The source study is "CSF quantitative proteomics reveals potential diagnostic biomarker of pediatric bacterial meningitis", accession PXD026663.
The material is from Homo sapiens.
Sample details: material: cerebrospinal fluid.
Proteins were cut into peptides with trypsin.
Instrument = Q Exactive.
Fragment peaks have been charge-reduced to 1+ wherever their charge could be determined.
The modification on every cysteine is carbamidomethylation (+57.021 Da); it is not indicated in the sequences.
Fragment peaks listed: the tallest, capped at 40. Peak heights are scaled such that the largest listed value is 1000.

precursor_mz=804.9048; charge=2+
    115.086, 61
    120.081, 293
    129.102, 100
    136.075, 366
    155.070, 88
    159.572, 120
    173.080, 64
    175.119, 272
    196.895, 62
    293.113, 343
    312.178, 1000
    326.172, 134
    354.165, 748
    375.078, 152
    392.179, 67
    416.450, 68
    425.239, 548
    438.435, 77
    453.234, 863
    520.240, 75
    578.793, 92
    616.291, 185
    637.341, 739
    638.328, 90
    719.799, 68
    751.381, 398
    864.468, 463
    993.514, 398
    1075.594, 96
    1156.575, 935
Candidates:
- [-18.0106]-EELVYELNPLDHR, 75%
Observed mass: 1607.795 Da
What each peak is: 175.119 -> y(1), 312.178 -> y(2), 637.341 -> y(5), 751.381 -> y(6), 864.468 -> y(7), 993.514 -> y(8), 1156.575 -> y(9), 578.793 -> y(9)^2+, 354.165 -> b(3), 453.234 -> b(4), 616.291 -> b(5), 326.172 -> a(3), 425.239 -> a(4), 293.113 -> internal-YE, 392.179 -> internal-VYE, 520.240 -> internal-YELN, 136.075 -> imm Y